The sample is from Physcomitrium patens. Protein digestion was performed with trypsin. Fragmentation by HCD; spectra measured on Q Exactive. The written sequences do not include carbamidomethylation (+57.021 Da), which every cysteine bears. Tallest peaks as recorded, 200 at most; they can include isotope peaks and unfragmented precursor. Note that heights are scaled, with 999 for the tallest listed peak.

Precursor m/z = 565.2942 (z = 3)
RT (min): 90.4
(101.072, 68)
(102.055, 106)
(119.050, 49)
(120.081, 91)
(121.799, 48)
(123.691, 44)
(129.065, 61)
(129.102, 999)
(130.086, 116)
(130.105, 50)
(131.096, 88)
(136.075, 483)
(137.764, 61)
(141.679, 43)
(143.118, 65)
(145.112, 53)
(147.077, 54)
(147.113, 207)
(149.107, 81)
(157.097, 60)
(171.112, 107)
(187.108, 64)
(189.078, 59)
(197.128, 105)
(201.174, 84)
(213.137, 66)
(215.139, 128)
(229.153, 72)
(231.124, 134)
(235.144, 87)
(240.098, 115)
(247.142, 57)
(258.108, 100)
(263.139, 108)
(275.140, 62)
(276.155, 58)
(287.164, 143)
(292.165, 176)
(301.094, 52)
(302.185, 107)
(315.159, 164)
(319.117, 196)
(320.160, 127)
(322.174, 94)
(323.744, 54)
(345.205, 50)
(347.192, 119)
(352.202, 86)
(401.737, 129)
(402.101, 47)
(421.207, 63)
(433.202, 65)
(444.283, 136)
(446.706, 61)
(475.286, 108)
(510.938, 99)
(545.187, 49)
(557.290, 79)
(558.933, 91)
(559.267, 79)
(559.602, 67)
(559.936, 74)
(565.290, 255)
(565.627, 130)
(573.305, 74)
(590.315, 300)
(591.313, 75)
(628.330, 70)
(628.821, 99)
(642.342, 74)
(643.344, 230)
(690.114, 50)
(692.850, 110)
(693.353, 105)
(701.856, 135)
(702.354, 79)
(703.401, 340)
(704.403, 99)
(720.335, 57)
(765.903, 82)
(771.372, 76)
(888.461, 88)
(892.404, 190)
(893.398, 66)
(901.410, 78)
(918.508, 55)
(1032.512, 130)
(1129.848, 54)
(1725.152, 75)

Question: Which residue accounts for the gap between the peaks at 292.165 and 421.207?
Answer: The peaks are 129.042 apart, matching glutamate (E) with residue mass 129.043.

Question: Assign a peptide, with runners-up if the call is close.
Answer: YKEQIDDVLDKAEK
Probability correct: 99%

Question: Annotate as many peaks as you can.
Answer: 101.072: Q immonium, 102.055: E immonium, 129.102: y1-H2O, 130.086: y1-NH3, 130.105: y1-H2O isotope, 136.075: Y immonium, 147.113: y1, 275.140: b4²⁺, 276.155: y2, 292.165: b2, 347.192: y3, 352.202: y6²⁺, 401.737: y7²⁺, 421.207: b3, 446.706: b7²⁺, 475.286: y4, 510.938: y13³⁺, 565.290: precursor³⁺, 565.627: precursor³⁺ isotope, 573.305: y10²⁺, 590.315: y5, 591.313: y5 isotope, 628.330: y11-H2O²⁺, 628.821: y11-NH3²⁺, 692.850: y12-H2O²⁺, 693.353: y12-H2O²⁺ isotope, 701.856: y12²⁺, 702.354: y12²⁺ isotope, 703.401: y6, 704.403: y6 isotope, 765.903: y13²⁺, 892.404: b7, 1032.512: y9